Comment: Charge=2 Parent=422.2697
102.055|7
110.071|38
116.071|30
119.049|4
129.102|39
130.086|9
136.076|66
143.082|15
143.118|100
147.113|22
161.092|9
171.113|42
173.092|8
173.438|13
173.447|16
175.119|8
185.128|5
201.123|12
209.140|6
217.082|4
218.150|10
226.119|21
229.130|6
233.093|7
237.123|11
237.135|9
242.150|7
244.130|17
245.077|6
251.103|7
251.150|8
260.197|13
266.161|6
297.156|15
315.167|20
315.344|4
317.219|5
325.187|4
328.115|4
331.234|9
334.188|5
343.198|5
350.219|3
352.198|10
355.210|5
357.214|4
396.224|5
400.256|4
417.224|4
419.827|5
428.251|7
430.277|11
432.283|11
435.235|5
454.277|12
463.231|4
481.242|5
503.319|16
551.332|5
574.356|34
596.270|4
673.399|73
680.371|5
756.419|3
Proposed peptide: AVVAATALK
Est. probability: 99%
PTMs: none; Elemental formula: C38H70N10O11; Monoisotopic mass: 842.5226 Da; Error: +2.7 ppm; Explained intensity: 42%; Source protein: Probable thioesterase PNKD (PNKD, Q8N490); Position in protein: 3-11; Taxon: Homo sapiens; Measured neutral mass: 842.525 Da; Order taken from the database: A1-V2
Marked peaks: a2 (143.118) | b2 (171.113) | y1-H2O (129.102) | y6 (574.356) | y1 (147.113) | AAT-H2O internal (226.119) | AATA internal (315.167) | AAT internal (244.130) | y5 (503.319) | y2 (260.197) | y4 (432.283) | y1-NH3 (130.086) | y3 (331.234) | VAA internal (242.150) | VAAT internal (343.198) | ATAL internal (357.214)

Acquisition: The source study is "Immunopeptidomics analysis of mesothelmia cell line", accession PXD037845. The sample was prepared from Homo sapiens. The analysis was done without digesting the sample with a protease. Mass spectrometer: Orbitrap Fusion.